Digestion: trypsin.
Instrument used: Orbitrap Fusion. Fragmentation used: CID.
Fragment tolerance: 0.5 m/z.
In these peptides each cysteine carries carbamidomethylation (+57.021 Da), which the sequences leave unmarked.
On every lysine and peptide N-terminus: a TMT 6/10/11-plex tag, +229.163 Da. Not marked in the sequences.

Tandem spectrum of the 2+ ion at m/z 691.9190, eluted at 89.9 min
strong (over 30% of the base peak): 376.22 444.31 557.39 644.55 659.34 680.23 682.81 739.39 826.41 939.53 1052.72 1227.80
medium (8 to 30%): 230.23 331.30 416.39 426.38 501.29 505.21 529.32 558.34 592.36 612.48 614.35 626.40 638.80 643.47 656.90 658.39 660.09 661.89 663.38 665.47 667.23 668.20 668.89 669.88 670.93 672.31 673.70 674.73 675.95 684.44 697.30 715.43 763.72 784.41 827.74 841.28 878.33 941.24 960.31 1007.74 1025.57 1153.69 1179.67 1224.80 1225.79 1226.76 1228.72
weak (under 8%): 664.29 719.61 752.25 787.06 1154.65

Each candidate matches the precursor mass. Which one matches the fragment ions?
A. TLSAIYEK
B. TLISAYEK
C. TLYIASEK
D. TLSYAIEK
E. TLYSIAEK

Answer: B (TLISAYEK). The b and y ions that match come to 11 for A, 14 for B, 10 for C, 9 for D and 8 for E.

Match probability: 99%
Fragment assignments: {"b1": 331.30, "y1": 376.22, "a2": 416.39, "b2-H2O": 426.38, "b2": 444.31, "y2": 505.21, "a3": 529.32, "b3": 557.39, "b3 M+1": 558.34, "b4-H2O": 626.40, "b4": 644.55, "parent-H2O²⁺": 682.81, "b5": 715.43, "y4": 739.39, "y5": 826.41, "y6": 939.53, "y7": 1052.72}